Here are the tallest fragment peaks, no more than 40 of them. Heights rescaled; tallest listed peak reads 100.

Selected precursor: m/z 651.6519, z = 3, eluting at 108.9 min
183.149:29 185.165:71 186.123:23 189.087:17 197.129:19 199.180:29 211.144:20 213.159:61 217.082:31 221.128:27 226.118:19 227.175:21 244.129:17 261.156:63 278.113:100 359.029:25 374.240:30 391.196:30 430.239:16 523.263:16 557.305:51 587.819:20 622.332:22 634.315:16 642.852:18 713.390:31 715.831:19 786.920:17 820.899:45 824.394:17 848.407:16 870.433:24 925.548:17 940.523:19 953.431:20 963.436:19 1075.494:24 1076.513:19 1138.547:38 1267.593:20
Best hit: IMINNYQLDESQISER (0.90)
Chemical formula: C82H133N23O30S
Calculated monoisotopic mass: 1951.9309 Da
Intensity explained: 9%
From protein: ExbD/TolR family protein (CT0634, Q8KEQ2)
Residues: 69-84
Species: Chlorobaculum tepidum
Order not fixed by the main ion series: I1-Q7, E10-I13, S14-R16
Peaks accounted for: {"391.196": "y3", "848.407": "y7", "963.436": "y8", "1076.513": "y9", "244.129": "y4-NH3²⁺"}

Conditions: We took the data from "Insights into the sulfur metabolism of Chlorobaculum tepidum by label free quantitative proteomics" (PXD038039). Derived from Chlorobaculum tepidum TLS. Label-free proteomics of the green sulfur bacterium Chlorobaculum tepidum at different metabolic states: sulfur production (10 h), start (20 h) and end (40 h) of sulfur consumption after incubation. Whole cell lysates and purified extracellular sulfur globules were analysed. Conditions of this sample: material: whole cell lysate; time: 40 hours post incubation. The peptides come from proteins digested with trypsin. Precursor fragmentation: HCD.